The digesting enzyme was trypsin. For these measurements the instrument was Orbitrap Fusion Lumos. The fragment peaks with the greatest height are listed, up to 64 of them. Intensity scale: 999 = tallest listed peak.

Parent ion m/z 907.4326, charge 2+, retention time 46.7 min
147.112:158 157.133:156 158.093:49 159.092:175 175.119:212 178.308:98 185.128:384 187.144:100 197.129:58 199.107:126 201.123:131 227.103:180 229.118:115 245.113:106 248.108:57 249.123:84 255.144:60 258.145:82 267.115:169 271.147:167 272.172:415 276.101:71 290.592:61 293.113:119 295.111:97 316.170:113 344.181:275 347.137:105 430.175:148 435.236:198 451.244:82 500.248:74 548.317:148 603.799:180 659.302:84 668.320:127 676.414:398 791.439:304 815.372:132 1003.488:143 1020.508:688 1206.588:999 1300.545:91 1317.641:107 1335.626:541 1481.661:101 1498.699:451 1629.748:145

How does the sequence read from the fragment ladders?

Taking the precursor at m/z 907.4326 with its charge of 2+, we get a neutral mass of 1812.851 Da.

y ladder as read from the C-terminus, with water plus a proton (19.018) as the base:
y1 175.119: +156.101 = R
y2 272.172: +97.053 = P
y3 435.236: +163.064 = Y
y4 548.317: +113.081 = L/I
y5 676.414: +128.097 = K
y6 791.439: +115.025 = D
y8 1020.508: +229.069 = a gap that could be D + N
y9 1206.588: +186.080 = W
y10 1335.626: +129.038 = E
y11 1498.699: +163.073 = Y
y12 1629.748: +131.049 = M
Remaining mass between the last y ion and MH+: 184.11 = a gap that could be A + L/I

Reading the b ions from the N-terminus, with a proton (1.007) as the start:
b2 185.128: +184.121 = a gap that could be A + L/I
b3 316.170: +131.042 = M

These steps get as far as {184.121}MYEW{229.069}DKLYPR, leaving the gaps open. Each L may be isoleucine.

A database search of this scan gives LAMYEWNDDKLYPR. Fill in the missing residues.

The gap of 184.121 is LA, calculated 184.121.
The gap of 229.069 is ND, calculated 229.070.
Peptide mass: 1812.851 Da (calculated).

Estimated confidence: 0.99
Annotated peaks: 1206.588 (y_9), 1020.508 (y_8), 1335.626 (y_10), 1498.699 (y_11), 272.172 (y_2), 676.414 (y_5), 185.128 (b_2), 791.439 (y_6), 175.119 (y_1), 435.236 (y_3), 603.799 (y_9²⁺), 159.092 (imm. W), 267.115 (internal-MY-CO), 157.133 (a_2), 430.175 (internal-EWN), 548.317 (y_4), 1629.748 (y_12), 1003.488 (y_8-NH3), 815.372 (y_12²⁺), 668.320 (y_10²⁺), 293.113 (internal-YE), 316.170 (b_3), 1481.661 (y_11-NH3), 295.111 (internal-MY), 255.144 (y_2-NH3), 158.093 (y_1-NH3)